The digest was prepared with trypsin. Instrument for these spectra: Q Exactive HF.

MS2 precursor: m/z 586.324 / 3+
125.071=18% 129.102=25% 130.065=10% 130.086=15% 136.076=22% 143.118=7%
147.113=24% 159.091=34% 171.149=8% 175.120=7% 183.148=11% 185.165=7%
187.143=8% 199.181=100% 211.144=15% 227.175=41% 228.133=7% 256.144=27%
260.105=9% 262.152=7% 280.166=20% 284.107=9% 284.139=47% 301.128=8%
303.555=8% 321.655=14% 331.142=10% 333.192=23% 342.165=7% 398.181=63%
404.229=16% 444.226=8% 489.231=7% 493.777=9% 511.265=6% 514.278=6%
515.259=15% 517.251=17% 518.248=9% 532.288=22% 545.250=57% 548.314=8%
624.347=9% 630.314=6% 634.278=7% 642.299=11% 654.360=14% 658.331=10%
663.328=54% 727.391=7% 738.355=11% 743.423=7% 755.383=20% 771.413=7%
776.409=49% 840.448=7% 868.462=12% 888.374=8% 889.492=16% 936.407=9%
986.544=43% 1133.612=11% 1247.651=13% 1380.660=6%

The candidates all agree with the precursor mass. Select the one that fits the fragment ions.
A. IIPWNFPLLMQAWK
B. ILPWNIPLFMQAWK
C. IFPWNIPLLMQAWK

A, namely IIPWNFPLLMQAWK.

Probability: 99%
What each peak is: 147.113 = y1 +K, 333.192 = y2 +W, 404.229 = y3 +A, 532.288 = y4 +Q, 663.328 = y5 +M, 776.409 = y6 +L, 889.492 = y7 +L, 986.544 = y8 +P, 493.777 = y8(2+), 1133.612 = y9 +F, 1247.651 = y10 +N, 227.175 = b2 +II, 624.347 = b5 +PWN, 771.413 = b6 +F, 868.462 = b7 +P, 129.102 = y1-H2O, 130.086 = y1-NH3, 514.278 = y4-H2O, 515.259 = y4-NH3, 199.181 = a2, 743.423 = a6, 183.148 = internal IP-CO, 211.144 = internal IP, 256.144 = internal PW-CO, 260.105 = internal MQ, 284.139 = internal PW, 301.128 = internal WN, 331.142 = internal MQA, 398.181 = internal PWN, 444.226 = internal LMQA, 511.265 = internal IPWN, 545.250 = internal PWNF, 642.299 = internal PWNFP, 654.360 = internal PLLMQA, 755.383 = internal PWNFPL, 159.091 = imm W